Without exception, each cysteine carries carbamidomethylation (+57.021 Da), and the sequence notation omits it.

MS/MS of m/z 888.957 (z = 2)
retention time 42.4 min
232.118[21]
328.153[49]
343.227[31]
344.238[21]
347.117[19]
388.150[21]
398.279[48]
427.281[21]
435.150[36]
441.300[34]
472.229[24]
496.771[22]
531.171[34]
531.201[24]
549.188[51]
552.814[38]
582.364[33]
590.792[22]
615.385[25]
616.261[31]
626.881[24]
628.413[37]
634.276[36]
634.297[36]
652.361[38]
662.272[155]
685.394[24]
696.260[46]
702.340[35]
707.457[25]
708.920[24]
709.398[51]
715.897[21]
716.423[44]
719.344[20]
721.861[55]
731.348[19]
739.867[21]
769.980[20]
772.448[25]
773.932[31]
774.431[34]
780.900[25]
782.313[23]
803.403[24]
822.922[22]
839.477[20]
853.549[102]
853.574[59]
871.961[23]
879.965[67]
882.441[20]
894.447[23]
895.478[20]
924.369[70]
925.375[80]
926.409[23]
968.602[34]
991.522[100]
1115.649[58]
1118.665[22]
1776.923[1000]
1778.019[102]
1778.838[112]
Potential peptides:
1. SGSDSDIFDPKATLPVK, probability 90%
Molecular formula: C78H125N19O28
Calculated monoisotopic mass: 1775.8941 Da
Cleavages seen: 5 of 16
Order taken from the database: S1-D4, S5-D6, F8-D9, P10-K11, A12-K17
Ions assigned: 628.413 is y(6); 853.549 is y(8); 427.281 is y(8)++; 1115.649 is y(10); 715.897 is y(13)++; 347.117 is b(4); 549.188 is b(6); 662.272 is b(7); 924.369 is b(9); 531.171 is b(6)-H2O; 879.965 is precursor-H2O++; 925.375 is b(9) isotope

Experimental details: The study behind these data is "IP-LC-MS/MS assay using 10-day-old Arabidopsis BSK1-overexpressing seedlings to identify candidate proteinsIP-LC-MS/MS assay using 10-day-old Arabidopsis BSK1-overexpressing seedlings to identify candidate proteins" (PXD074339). Sample from Arabidopsis thaliana. Conditions of this sample: material: seedlings; time: 10 days; extract: anti-GFP immunoprecipitation. Peptides were generated by digestion with trypsin. The spectra come from timsTOF Pro, and fragmentation was by CID.